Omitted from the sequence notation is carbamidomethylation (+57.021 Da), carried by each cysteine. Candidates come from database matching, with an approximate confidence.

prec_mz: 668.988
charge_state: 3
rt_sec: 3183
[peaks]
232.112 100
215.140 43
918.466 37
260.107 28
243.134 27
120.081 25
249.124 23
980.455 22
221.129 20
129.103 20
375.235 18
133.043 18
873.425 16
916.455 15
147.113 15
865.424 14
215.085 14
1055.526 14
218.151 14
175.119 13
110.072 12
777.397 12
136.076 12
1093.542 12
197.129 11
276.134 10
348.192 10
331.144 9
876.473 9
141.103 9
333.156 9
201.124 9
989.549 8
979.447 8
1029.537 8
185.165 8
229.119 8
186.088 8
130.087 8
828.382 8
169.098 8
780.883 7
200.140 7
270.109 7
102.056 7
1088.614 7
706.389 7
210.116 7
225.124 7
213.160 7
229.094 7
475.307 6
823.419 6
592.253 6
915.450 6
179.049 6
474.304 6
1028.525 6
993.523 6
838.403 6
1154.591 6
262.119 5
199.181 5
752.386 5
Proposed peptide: CVANFMQVHPDFGNGIAK (firm, 99%)
Calculated monoisotopic mass: 2003.9346 Da
Share of listed intensity explained: 44%
Backbone bonds with an ion: 10 of 17
Explained peaks: 232.112 is a2, 918.466 is y9, 260.107 is b2, 120.081 is immonium F, 129.103 is y1-H2O, 133.043 is a1, 873.425 is y16 2+, 147.113 is y1, 1055.526 is y10, 218.151 is y2, 110.072 is immonium H, 331.144 is b3, 333.156 is internal-ANF, 201.124 is y2-NH3, 130.087 is y1-NH3, 780.883 is y14 2+, 200.140 is y2-H2O, 706.389 is y7, 229.094 is internal-GNG, 592.253 is b5, 1154.591 is y11

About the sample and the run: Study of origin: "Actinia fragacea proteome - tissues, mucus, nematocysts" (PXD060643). Source species: Actinia fragacea. Digestion protease: trypsin. MS instrument: Q Exactive HF | fragmentation: HCD.